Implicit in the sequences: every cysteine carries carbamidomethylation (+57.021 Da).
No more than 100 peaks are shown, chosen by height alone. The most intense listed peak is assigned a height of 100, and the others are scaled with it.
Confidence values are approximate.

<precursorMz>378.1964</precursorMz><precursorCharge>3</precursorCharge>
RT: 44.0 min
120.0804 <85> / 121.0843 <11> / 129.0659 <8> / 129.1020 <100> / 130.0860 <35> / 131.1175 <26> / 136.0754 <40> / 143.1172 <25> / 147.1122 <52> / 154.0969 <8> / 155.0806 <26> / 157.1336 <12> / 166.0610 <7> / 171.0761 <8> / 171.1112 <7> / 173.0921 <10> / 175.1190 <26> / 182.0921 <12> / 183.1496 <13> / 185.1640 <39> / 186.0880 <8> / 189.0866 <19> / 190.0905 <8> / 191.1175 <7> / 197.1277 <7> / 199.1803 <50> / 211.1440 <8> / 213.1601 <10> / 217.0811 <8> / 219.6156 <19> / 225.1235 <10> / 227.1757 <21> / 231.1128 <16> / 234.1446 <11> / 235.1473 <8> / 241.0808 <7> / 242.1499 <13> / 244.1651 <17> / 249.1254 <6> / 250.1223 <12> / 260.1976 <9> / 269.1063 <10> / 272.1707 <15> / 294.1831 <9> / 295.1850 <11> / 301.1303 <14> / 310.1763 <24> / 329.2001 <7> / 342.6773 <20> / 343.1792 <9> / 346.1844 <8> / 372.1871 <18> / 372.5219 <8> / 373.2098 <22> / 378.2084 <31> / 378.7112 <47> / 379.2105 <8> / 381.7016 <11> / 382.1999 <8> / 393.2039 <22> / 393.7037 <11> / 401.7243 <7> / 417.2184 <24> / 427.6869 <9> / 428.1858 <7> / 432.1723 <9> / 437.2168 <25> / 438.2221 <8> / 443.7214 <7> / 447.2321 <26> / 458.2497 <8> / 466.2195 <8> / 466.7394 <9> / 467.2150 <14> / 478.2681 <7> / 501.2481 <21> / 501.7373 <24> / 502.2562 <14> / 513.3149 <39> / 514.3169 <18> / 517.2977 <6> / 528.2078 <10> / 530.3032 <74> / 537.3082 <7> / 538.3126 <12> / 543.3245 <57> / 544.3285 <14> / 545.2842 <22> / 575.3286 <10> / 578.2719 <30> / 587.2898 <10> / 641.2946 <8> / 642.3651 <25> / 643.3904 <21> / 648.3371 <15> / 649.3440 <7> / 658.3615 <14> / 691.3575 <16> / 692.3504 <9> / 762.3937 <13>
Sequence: LQEALMHYK - near certain, 99%
Mass error: -6.4 ppm; Explained intensity: 28%; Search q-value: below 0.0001; Residues whose order the peaks leave open: L1-Q2
Ions assigned:
* 147.1122 = y1
* 310.1763 = y2
* 447.2321 = y3
* 578.2719 = y4
* 691.3575 = y5
* 346.1844 = y5++
* 762.3937 = y6
* 381.7016 = y6++
* 242.1499 = b2
* 129.1020 = y1-H2O
* 130.0860 = y1-NH3
* 437.2168 = y7-H2O++
* 501.2481 = y8-H2O++
* 501.7373 = y8-NH3++
* 225.1235 = b2-NH3
* 537.3082 = b5-H2O
* 372.1871 = precursor-H2O+++
* 432.1723 = int MHY
* 136.0754 = Imm-Y
* 372.5219 = precursor-H2O+++ iso1
* 382.1999 = y6++ iso1

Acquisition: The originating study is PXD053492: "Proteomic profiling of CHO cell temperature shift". In terms of species, the sample is from Cricetulus griseus. Sample details: strain: CHO-K1 (monoclonal antibody producing); material: cells; medium: SFM-II; treatment: 37 °C (no shift). Enzyme used for proteolysis: trypsin. Spectra from Orbitrap Eclipse, fragmentation method HCD.